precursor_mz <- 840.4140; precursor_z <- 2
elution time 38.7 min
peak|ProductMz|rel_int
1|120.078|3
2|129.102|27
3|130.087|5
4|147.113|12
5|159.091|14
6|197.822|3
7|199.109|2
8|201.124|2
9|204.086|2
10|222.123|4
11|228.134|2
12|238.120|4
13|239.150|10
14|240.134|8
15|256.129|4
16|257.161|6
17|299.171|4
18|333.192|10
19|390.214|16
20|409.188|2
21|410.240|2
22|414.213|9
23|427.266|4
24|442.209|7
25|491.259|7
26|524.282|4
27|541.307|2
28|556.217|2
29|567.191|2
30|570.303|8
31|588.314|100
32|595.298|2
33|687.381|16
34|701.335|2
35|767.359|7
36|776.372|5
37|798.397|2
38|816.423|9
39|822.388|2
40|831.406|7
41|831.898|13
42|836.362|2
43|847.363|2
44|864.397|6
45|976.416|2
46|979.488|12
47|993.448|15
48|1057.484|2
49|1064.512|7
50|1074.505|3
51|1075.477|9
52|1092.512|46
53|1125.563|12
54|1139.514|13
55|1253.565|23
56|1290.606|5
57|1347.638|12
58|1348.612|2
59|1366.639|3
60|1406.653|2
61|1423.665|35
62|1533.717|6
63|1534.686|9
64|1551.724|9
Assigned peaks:
- 147.113: y1 +K
- 333.192: y2 +W
- 390.214: y3 +G
- 491.259: y4 +T
- 588.314: y5 +P
- 687.381: y6 +V
- 816.423: y7 +E
- 979.488: y8 +Y
- 1139.514: y9 +C(+57.02)
- 1253.565: y10 +N
- 1366.639: y11 +L
- 1423.665: y12 +G
- 1551.724: y13 +Q
- 776.372: y13²⁺
- 257.161: b2 +KQ
- 427.266: b4 +GL
- 541.307: b5 +N
- 701.335: b6 +C(+57.02)
- 864.397: b7 +Y
- 993.448: b8 +E
- 1092.512: b9 +V
- 1290.606: b11 +PT
- 1347.638: b12 +G
- 1533.717: b13 +W
- 767.359: b13²⁺
- 129.102: y1-H2O
- 130.087: y1-NH3
- 570.303: y5-H2O
- 1348.612: y11-H2O
- 1406.653: y12-NH3
- 1534.686: y13-NH3
- 239.150: b2-H2O
- 240.134: b2-NH3
- 410.240: b4-NH3
- 524.282: b5-NH3
- 847.363: b7-NH3
- 976.416: b8-NH3
- 1074.505: b9-H2O
- 1075.477: b9-NH3
- 1064.512: a9
- 831.406: prec-H2O²⁺
- 831.898: prec-NH3²⁺
- 199.109: internal PT
- 228.134: internal LN
- 238.120: internal PTG-H2O
- 256.129: internal PTG
- 299.171: internal QGL
- 442.209: internal PTGW
- 159.091: imm W
First choice: KQGLNC(+57.02)YEVPTGWK
Posterior probability: 99%
Modifications: carbamidomethylation on C6
Molecular formula: C75H114N20O22S
Calculated mass: 1678.8137 Da
Species: Sordaria macrospora

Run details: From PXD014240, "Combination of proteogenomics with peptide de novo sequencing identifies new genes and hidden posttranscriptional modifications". Sample source (organism): Sordaria macrospora. Sample conditions: strain: R19027 (wild type); genotype: wild type; genome: PRJNA391581; material: mycelium; time: 7 days; medium: BMM liquid medium; method: trypsin digestion, pH 8. The digestion used trypsin.